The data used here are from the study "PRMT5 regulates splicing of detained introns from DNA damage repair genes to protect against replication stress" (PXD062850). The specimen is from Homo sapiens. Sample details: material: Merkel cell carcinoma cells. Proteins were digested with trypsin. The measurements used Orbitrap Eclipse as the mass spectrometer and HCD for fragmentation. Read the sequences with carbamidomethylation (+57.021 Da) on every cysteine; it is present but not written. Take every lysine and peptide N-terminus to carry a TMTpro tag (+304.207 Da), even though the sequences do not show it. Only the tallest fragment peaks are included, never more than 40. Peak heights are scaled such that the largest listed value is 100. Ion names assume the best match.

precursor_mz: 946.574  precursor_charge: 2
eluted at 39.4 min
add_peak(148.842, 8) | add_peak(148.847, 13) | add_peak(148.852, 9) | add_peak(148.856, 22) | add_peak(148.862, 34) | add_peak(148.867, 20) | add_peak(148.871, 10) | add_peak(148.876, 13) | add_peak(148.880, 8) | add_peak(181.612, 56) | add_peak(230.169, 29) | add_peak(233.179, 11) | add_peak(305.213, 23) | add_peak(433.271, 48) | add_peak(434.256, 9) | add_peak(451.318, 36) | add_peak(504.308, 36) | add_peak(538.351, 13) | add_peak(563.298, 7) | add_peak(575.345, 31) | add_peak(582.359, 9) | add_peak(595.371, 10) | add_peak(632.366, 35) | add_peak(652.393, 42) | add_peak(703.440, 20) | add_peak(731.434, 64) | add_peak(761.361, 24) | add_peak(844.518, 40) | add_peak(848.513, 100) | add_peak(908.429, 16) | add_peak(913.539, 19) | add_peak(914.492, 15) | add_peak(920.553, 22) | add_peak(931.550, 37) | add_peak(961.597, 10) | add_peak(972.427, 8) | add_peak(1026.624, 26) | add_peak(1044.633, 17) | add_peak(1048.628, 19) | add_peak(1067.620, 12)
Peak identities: 451.32 y1 +K, 538.35 y2 +S, 595.37 y3 +G, 652.39 y4 +G, 848.51 y6 +PV, 961.60 y7 +L, 1048.63 y8 +S, 433.27 b1 +Q, 504.31 b2 +A, 575.35 b3 +A, 632.37 b4 +G, 731.43 b5 +V, 844.52 b6 +I, 931.55 b7 +S, 1044.63 b8 +L, 913.54 b7-H2O, 1026.62 b8-H2O, 703.44 a5, 305.21 cleaved tag
Suggested sequence: QAAGVISLPVGGSK
Match probability: 0.99
Close rivals: none close
Modifications: only the fixed ones
Molecular formula: C72[13C]14H148N18[15N]4O24
Calculated mass: 1891.1388 Da
Explained intensity: 64%
Bonds covered: 12 of 13
Source protein: Putative RNA-binding protein 15B (RBM15B, Q8NDT2)
Location: 832-845
Species: Homo sapiens
Observed mass: 1891.133 Da
Order taken from the database: P9-V10